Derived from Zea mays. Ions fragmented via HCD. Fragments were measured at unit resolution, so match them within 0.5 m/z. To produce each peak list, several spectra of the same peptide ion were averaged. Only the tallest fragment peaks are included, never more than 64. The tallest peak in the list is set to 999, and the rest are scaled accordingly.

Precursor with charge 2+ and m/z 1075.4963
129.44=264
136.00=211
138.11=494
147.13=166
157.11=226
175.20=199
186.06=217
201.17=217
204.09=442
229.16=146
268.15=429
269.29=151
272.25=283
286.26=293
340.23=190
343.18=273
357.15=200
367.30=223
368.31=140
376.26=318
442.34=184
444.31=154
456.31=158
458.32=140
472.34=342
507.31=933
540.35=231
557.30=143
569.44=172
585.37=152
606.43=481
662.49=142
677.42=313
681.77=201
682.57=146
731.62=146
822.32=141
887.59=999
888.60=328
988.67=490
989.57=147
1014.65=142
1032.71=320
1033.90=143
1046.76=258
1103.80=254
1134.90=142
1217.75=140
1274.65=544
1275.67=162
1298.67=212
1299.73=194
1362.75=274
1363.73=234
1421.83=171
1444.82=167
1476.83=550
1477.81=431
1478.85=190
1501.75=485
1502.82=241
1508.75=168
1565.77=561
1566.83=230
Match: N(+0.98)GVEALGSM(+15.99)GNDTPLAVMSNR
Confidence: high
Modified residues: deamidation on N1 and oxidation on M9
Share of listed intensity explained: 42%
Bonds covered: 15 of 20
Fragment annotation:
| m/z | ion |
|---|---|
| 175.20 | y1 |
| 272.25 | b3 |
| 376.26 | y3 |
| 444.31 | a5 |
| 472.34 | b5 |
| 507.31 | y4 |
| 585.37 | b6 |
| 606.43 | y5 |
| 677.42 | y6 |
| 887.59 | y8 |
| 888.60 | y8 isotope |
| 988.67 | y9 |
| 989.57 | y9 isotope |
| 1103.80 | y10 |
| 1217.75 | y11 |
| 1274.65 | y12 |
| 1275.67 | y12 isotope |
| 1421.83 | y13 |
| 1508.75 | y14 |
| 1565.77 | y15 |
| 1566.83 | y15 isotope |